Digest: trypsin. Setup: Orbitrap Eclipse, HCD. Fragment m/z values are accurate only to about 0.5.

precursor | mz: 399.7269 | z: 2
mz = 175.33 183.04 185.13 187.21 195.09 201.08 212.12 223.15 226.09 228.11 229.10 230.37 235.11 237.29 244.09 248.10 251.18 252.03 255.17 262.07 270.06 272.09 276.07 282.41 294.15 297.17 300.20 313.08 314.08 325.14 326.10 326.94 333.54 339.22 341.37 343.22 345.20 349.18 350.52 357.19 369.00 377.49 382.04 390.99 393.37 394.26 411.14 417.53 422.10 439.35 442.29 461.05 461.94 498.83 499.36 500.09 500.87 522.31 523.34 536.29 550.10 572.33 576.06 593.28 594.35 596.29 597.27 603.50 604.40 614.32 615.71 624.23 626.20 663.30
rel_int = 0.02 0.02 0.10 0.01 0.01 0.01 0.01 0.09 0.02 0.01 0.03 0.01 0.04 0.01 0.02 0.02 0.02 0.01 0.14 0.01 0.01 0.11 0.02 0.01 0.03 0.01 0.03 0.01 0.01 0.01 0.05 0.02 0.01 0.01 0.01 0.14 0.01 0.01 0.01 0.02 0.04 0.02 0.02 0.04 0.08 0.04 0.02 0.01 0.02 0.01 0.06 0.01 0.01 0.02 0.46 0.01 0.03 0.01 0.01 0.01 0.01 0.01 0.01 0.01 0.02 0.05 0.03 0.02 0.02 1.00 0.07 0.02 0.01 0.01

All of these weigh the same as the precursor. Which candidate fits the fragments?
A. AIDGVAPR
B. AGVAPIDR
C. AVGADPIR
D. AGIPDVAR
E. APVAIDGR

It is A, AIDGVAPR.

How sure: 99%
Fragment ions:
mz,ion
185.13,b2
255.17,y2-NH3
272.09,y2 or a3
300.20,b3
326.10,y3-NH3
343.22,y3
442.29,y4
499.36,y5
596.29,y6-H2O
614.32,y6